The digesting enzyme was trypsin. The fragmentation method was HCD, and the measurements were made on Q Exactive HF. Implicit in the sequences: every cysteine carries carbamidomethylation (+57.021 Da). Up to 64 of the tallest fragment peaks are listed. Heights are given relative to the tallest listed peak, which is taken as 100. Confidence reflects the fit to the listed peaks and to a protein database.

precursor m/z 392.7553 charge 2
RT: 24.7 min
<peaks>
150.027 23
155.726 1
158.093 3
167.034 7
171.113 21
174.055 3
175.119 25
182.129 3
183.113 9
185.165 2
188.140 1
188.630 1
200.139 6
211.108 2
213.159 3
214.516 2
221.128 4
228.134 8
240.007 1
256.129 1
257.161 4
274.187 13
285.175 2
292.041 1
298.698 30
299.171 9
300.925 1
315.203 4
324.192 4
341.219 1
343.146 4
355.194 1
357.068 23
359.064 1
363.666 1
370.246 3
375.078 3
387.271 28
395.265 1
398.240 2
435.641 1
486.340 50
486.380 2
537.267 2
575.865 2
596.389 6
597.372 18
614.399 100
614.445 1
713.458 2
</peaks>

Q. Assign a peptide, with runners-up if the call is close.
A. AVQVLVR
Confidence: strong
Other candidates: AVQVVLR - very weak

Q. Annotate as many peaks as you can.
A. 158.093: y_1-17, 171.113: b_2, 175.119: y_1, 185.165: int VL-28, 200.139: int VQ-28, 213.159: int VL, 228.134: int VQ, 257.161: y_2-17, 274.187: y_2, 299.171: b_3, 341.219: int QVL, 370.246: y_3-17, 387.271: y_3, 398.240: b_4, 486.340: y_4, 597.372: y_5-17, 614.399: y_5

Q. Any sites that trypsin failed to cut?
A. No, none.

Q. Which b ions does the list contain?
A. b2, b3 and b4.

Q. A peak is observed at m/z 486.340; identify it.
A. The peak at m/z 486.340 is y_4: the last 4 residues (VLVR), charge 1+.

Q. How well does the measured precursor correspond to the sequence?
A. The calculated m/z comes out at 392.7556, for an error of -0.8 ppm.